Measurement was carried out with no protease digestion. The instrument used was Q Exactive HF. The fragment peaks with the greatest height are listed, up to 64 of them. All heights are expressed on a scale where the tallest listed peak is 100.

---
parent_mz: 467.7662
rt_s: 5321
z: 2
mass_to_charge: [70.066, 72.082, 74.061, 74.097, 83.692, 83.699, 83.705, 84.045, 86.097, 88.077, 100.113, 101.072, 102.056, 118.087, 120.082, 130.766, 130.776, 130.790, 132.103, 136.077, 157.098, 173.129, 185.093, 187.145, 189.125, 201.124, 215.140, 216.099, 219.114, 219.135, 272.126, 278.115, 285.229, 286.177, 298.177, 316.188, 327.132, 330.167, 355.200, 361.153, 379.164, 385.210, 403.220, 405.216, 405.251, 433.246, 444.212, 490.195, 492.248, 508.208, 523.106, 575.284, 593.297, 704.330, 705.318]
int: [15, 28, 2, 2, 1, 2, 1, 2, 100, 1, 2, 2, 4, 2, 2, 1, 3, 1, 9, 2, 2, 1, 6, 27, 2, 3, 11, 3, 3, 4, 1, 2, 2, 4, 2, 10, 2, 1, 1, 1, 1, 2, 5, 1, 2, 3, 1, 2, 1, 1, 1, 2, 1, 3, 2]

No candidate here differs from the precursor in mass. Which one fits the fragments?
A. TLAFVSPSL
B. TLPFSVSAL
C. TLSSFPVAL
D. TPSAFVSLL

Result: A, TLAFVSPSL.

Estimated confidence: 0.99
Fragment assignments: 86.097: L/I immonium, 72.082: V immonium, 187.145: a2, 70.066: P immonium, 215.140: b2, 316.188: y3, 132.103: y1, 185.093: internal SP, 403.220: y4, 286.177: b3, 219.135: y2, 201.124: y2-H2O, 433.246: b4, 219.114: internal AF, 120.082: F immonium, 74.061: a1, 298.177: y3-H2O, 157.098: internal SP-CO, 405.251: a4, 385.210: y4-H2O, 405.216: internal AFVS, 272.126: internal SPS